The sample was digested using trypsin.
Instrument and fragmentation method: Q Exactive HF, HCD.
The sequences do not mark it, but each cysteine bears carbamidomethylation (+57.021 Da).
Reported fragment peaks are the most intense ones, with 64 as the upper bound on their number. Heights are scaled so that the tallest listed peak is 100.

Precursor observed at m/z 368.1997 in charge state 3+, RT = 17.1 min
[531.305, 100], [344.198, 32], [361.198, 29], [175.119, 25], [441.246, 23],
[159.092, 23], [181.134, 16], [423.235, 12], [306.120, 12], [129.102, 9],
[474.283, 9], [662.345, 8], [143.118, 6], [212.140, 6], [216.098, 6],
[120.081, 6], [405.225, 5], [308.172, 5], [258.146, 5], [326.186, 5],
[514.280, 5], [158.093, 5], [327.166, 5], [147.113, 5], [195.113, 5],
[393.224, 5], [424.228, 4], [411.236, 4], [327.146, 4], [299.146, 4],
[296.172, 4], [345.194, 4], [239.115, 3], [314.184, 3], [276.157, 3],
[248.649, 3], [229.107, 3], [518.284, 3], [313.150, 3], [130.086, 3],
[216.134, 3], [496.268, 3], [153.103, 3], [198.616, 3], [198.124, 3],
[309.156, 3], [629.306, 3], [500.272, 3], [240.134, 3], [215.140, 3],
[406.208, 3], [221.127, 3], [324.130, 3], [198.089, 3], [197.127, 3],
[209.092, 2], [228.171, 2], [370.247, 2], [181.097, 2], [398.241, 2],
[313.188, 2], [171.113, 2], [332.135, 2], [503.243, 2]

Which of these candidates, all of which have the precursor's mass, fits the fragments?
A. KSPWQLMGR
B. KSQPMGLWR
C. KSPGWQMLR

B fits best. Matched b and y ion counts: 3 for A, 9 for B and 3 for C.

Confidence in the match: high, 99%
Peak identities:
143.118,int. GL-CO
158.093,y1-NH3+
159.092,immonium W
171.113,int. GL
175.119,y1+
198.089,int. SQ-H2O
198.124,b2-H2O+
216.098,int. SQ
216.134,b2+
221.127,b4++
313.150,int. SQP
326.186,b3-H2O+
327.166,b3-NH3+
361.198,y2+
423.235,b4-H2O+
441.246,b4+
474.283,y3+
514.280,y4-NH3+
531.305,y4+
629.306,b6+
662.345,y5+